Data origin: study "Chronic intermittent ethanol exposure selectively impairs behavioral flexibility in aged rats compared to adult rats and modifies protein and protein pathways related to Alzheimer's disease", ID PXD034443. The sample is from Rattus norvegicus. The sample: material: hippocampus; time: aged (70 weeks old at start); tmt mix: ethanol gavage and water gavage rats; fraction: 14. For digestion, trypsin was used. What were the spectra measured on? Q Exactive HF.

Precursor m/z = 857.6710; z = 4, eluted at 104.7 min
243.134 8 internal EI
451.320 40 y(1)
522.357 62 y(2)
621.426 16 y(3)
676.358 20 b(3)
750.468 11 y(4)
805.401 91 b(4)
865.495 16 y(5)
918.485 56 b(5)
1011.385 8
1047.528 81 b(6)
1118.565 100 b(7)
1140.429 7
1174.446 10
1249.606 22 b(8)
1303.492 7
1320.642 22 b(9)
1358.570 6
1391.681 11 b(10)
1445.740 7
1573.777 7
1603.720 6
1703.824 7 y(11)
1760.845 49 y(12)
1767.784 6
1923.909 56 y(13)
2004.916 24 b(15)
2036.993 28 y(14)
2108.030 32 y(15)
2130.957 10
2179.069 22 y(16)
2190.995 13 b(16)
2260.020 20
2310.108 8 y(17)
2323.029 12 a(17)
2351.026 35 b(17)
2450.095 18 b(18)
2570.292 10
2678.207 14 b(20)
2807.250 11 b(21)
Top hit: [TMTpro]-QNEEIEAMAAIYGEEWC[Carbamidomethyl]VIDEVAK[TMTpro] plus a sodium ion in place of a proton (+21.982 Da), site not determined (90%)
Protein match: Protein IMPACT (Impact, Q5GFD9) | Protein positions: 12-35 | Taxon: Rattus norvegicus | Neutral mass: 3426.655 Da